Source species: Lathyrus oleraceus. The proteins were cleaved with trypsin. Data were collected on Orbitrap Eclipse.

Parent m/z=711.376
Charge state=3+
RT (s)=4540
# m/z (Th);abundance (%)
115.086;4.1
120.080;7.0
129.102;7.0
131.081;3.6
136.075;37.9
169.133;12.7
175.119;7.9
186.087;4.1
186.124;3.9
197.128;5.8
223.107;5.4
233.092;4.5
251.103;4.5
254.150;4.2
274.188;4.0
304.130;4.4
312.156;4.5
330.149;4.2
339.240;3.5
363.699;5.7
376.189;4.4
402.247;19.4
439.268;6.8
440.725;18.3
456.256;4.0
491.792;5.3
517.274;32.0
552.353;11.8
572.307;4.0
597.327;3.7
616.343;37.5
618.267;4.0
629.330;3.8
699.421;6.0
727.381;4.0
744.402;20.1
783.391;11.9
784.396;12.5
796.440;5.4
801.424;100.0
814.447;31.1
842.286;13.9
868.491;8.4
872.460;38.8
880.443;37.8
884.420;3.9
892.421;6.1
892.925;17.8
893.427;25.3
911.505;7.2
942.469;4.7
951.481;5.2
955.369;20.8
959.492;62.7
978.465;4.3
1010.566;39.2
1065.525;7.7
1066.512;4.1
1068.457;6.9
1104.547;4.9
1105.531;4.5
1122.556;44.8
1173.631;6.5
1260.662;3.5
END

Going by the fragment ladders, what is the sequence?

Converting the precursor at m/z 711.376 (3+) to neutral mass gives 2131.106 Da.

y-ion series, C-terminus onward, starting at 19.018 (water plus a proton):
y1 175.119: +156.101 = R
y2 274.188: +99.069 = V
y3 402.247: +128.059 = Q
y4 517.274: +115.027 = D
y5 616.343: +99.069 = V
y6 744.402: +128.059 = Q
y7 801.424: +57.022 = G
y8 872.460: +71.036 = A
y9 959.492: +87.032 = S
y10 1122.556: +163.064 = Y
From the final y ion to the full peptide (MH+): 1009.56 = an unassigned stretch

Here is the b series, read from the N-terminus and starting from a proton (1.007):
b2 186.124: +185.117 = a gap that fits G + K (order open)
b 439.268: +253.144 = a gap that fits P + R (order open)
b 552.353: +113.085 = L/I
b 699.421: +147.068 = F
b 814.447: +115.026 = D
b 911.505: +97.058 = P
b 1010.566: +99.061 = V
b 1173.631: +163.065 = Y
b 1260.662: +87.031 = S

That gives [gap 185.117][gap 253.144]LFDPVYSAGQVDQVR; these steps do not settle the rest. Leu and Ile weigh the same, so both are written L.

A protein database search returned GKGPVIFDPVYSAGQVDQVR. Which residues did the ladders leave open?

Gap 185.117 -> GK (185.116)
Gap 253.144 -> GPV (253.143)
Its calculated mass is 2131.106 Da, and the precursor gives 2131.106.

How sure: very high, 99%
Interpreted peaks:
175.12: y1
274.19: y2
402.25: y3
517.27: y4
616.34: y5
744.40: y6
801.42: y7
872.46: y8
959.49: y9
1122.56: y10
186.12: b2
439.27: b5
552.35: b6
699.42: b7
814.45: b8
911.51: b9
456.26: b9^2
1010.57: b10
1173.63: b11
1260.66: b12
727.38: y6-NH3
363.70: y6-H2O^2
784.40: y7-NH3
942.47: y9-NH3
1104.55: y10-H2O
1105.53: y10-NH3
796.44: b8-H2O
169.13: int PV-CO
186.09: int GQ
197.13: int PV
223.11: int YS-CO
233.09: int YS-H2O
251.10: int YS
254.15: int GPV
312.16: int DPV
376.19: int IFD
572.31: int PVIFD
120.08: F immonium
136.08: Y immonium